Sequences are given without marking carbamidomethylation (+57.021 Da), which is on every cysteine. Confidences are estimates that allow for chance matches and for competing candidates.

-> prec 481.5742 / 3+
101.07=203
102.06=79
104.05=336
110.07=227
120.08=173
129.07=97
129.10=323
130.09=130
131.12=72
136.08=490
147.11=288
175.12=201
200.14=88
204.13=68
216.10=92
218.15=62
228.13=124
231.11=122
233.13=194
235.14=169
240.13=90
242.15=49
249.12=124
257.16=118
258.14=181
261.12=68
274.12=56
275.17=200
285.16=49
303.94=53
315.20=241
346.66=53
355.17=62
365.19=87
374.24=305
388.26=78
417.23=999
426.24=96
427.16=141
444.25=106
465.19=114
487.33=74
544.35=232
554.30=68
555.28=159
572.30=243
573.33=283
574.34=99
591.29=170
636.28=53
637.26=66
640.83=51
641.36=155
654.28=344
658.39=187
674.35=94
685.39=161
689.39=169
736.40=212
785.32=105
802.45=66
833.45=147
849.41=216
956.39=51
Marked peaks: 147.11 = y1 +K | 275.17 = y2 +Q | 374.24 = y3 +V | 487.33 = y4 +L | 544.35 = y5 +G | 658.39 = y6 +N | 228.13 = b2 +NL | 365.19 = b3 +H | 654.28 = b6 +SSD | 785.32 = b7 +M | 956.39 = b9 +NG | 129.10 = y1-H2O | 130.09 = y1-NH3 | 257.16 = y2-H2O | 258.14 = y2-NH3 | 641.36 = y6-NH3 | 261.12 = b5-H2O^2 | 636.28 = b6-H2O | 637.26 = b6-NH3 | 200.14 = a2 | 285.16 = internal NGL | 427.16 = internal HSSD | 101.07 = immonium Q | 104.05 = immonium M | 110.07 = immonium H
Possible peptides:
* NLHSSDMNGLVQK - 0.99
Modified residues: none
Mass error: +1.7 ppm
Explained intensity: 40%
Bond coverage: 9 of 12
Taxon: Mus musculus
Residues whose order the peaks leave open: N1-L2, S4-D6

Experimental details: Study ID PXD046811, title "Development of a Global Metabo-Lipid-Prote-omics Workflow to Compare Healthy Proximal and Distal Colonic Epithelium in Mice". The biological source of the sample is Mus musculus. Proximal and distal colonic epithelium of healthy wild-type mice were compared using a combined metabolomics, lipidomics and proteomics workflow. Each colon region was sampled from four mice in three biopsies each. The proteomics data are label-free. Sample conditions: genotype: wild type; health: healthy. Cleavage enzyme: trypsin. MS/MS on Q Exactive HF-X, fragmentation by HCD.